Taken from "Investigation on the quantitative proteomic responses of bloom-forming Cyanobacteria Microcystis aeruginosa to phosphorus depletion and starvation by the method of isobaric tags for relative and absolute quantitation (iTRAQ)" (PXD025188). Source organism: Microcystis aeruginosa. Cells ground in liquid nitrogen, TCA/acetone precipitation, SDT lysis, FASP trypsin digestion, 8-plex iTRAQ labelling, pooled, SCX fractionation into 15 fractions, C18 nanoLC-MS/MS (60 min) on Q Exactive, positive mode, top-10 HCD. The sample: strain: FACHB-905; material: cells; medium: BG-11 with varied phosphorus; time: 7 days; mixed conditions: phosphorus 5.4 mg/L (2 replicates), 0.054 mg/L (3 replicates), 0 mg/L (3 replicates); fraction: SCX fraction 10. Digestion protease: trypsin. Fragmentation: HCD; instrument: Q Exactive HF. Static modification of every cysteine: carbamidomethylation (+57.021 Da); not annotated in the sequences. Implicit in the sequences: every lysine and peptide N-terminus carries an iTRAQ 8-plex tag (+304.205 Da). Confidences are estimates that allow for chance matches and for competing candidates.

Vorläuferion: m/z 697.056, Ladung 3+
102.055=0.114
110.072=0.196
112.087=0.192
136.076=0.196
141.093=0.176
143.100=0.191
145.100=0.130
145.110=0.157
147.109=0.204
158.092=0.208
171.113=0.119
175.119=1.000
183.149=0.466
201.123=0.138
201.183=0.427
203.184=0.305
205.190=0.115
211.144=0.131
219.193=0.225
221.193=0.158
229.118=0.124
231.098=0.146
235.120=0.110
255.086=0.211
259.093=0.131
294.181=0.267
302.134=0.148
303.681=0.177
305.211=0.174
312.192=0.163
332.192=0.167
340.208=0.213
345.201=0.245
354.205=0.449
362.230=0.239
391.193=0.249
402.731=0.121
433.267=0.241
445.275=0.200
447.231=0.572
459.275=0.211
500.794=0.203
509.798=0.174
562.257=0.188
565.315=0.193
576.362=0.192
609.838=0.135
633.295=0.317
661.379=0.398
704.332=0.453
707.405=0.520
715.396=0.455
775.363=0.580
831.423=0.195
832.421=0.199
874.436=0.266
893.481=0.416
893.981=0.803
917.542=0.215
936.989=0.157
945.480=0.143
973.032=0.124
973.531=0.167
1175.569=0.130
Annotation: 175.119 = y1; 391.193 = y3; 831.423 = y7; 362.230 = b1; 433.267 = b2; 661.379 = b4; 158.092 = y1-NH3; 102.055 = E immonium; 112.087 = R-NH3 immonium; 305.211 = whole tag; 832.421 = y7 13C
Call: GAIDIAAVSRPLTESER (confidence 90%)
Cleavages seen: 6 of 16